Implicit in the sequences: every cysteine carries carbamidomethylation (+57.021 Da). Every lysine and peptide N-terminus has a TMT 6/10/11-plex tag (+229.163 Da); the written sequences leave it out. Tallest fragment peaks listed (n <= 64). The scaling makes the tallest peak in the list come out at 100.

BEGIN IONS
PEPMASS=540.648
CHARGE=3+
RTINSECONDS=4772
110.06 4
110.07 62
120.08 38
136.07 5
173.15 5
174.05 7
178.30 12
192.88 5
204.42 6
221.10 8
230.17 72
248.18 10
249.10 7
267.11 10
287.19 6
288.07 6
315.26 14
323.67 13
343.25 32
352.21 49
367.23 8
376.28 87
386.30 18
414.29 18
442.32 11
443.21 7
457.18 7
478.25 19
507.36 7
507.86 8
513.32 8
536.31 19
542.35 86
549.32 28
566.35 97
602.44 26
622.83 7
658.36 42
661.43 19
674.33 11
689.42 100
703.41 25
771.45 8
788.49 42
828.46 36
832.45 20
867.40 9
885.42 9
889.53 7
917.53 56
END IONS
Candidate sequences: {"LAQFVEHW[Trp->Kynurenin]K": "90%"}
Modifications: oxidation to kynurenine on W8
Chemical formula: C71[13C]8H120N16[15N]2O18
Calculated mass: 1618.9237 Da
Matched intensity: 74%
Cleavages seen: 8 of 8
Fragment ions: b4+ 689.42, y2+ 566.35, y1+ 376.28, b3+ 542.35, tag ion 230.17, Imm-H 110.07, b6+ 917.53, y3++ 352.21, b5+ 788.49, Imm-F 120.08, b1+ 343.25, y2-NH3+ 549.32, y3+ 703.41, y4+ 832.45, a4+ 661.43, b2+ 414.29, a2+ 386.30, a1+ 315.26, internal EH 267.11, a6+ 889.53, b8++ 622.83, internal EH-H2O 249.10, internal EHW[Trp->Kynurenin] 457.18

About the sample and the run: Organisms in this study: Homo sapiens and Mus musculus. The study identifies ubiquitination substrates of the E3 ligase TRIM2 with ubiquitin-specific proximity labelling and TMT proteomics in transfected HEK293-T cells, maps TMEM106B ubiquitination sites and interactors, and profiles the full proteome of wild type versus TRIM2/TRIM3 double knockout mouse stem cell-derived neurons. Conditions of this sample: method: TMT isobaric labelling, high pH reversed-phase fractionation, nanoLC-MS/MS DDA; fraction: fraction 7. Protease: trypsin. Peptides were fragmented with HCD.